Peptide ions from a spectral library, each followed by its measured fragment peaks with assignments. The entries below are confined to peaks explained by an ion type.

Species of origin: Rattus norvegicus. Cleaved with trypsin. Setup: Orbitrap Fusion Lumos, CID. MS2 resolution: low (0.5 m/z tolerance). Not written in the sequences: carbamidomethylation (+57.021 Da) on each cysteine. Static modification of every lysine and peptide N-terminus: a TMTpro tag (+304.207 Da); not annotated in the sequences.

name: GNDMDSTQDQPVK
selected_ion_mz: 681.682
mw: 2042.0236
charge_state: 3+
peakList:
  - [324.3, 361, "y3++"]
  - [388.3, 65, "y4++"]
  - [451.3, 436, "y1"]
  - [452.3, 124, "y1 iso1"]
  - [504.4, 243, "b7-H2O++"]
  - [550.4, 116, "y2"]
  - [560.2, 95, "y7++"]
  - [568.4, 82, "b8-H2O++"]
  - [625.9, 94, "b9-H2O++"]
  - [634.9, 189, "b9++"]
  - [647.4, 999, "y3"]
  - [648.4, 442, "y3 iso1"]
  - [699.0, 128, "b10++"]
  - [722.3, 130, "b4"]
  - [747.5, 93, "b11++"]
  - [797.1, 165, "b12++"]
  - [837.3, 184, "b5"]
  - [838.4, 119, "b5 iso1"]
  - [890.5, 71, "y5"]
  - [924.4, 138, "b6"]
  - [925.4, 97, "b6 iso1"]
  - [1025.4, 127, "b7"]
  - [1026.4, 88, "b7 iso1"]
  - [1153.5, 64, "b8"]
  - [1396.6, 99, "b10"]
Posterior probability: 99%

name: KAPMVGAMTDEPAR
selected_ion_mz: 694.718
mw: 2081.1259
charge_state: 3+
peakList:
  - [343.2, 195, "y3"]
  - [369.4, 123, "b1++"]
  - [404.9, 184, "b2++"]
  - [454.2, 97, "y4-H2O"]
  - [472.3, 478, "y4"]
  - [473.2, 162, "y4 iso1"]
  - [519.0, 211, "b4++"]
  - [568.3, 139, "b5++"]
  - [632.3, 82, "b7++"]
  - [673.2, 109, "y13++"]
  - [806.2, 999, "b10++"]
  - [808.5, 83, "b2"]
  - [870.7, 274, "b11++"]
  - [947.4, 144, "y9"]
  - [948.4, 98, "y9 iso1"]
  - [954.8, 76, "b13++"]
  - [1046.5, 61, "y10"]
  - [1274.6, 97, "y12"]
  - [1275.5, 98, "y12 iso1"]
Posterior probability: 99%

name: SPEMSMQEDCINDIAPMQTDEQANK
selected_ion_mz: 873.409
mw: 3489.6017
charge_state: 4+
peakList:
  - [392.2, 123, "b1"]
  - [451.3, 82, "y1"]
  - [565.3, 191, "y2"]
  - [613.0, 78, "b8++"]
  - [636.4, 119, "y3"]
  - [733.6, 854, "y10++"]
  - [749.4, 101, "b4"]
  - [769.1, 999, "y11++"]
  - [807.0, 80, "b11++"]
  - [825.6, 155, "y12++"]
  - [836.4, 66, "b5"]
  - [921.6, 256, "b13++"]
  - [940.2, 277, "y14++"]
  - [967.4, 122, "b6"]
  - [968.6, 73, "b6 iso1"]
  - [978.2, 407, "b14++"]
  - [1004.7, 74, "b15-H2O++"]
  - [1013.7, 399, "b15++"]
  - [1134.3, 70, "y17++"]
  - [1262.7, 160, "y19++"]
Posterior probability: 99%

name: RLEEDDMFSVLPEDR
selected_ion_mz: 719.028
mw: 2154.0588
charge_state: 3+
peakList:
  - [290.2, 202, "y2"]
  - [474.2, 584, "b5++"]
  - [516.2, 423, "y4"]
  - [531.7, 999, "b6++"]
  - [597.4, 201, "b7++"]
  - [629.4, 261, "y5"]
  - [670.9, 350, "b8++"]
  - [705.4, 509, "b9-H2O++"]
  - [713.0, 111, "prec-H2O+++"]
  - [728.5, 106, "y6"]
  - [755.0, 430, "b10-H2O++"]
  - [763.9, 431, "b10++"]
  - [815.4, 289, "y7"]
  - [820.6, 592, "b11++"]
  - [933.7, 382, "b13++"]
  - [962.5, 164, "y8"]
  - [963.5, 105, "y8 iso1"]
  - [991.1, 375, "b14++"]
  - [1093.5, 475, "y9"]
  - [1094.5, 176, "y9 iso1"]
  - [1208.5, 246, "y10"]
  - [1209.4, 103, "y10 iso1"]
Posterior probability: 99%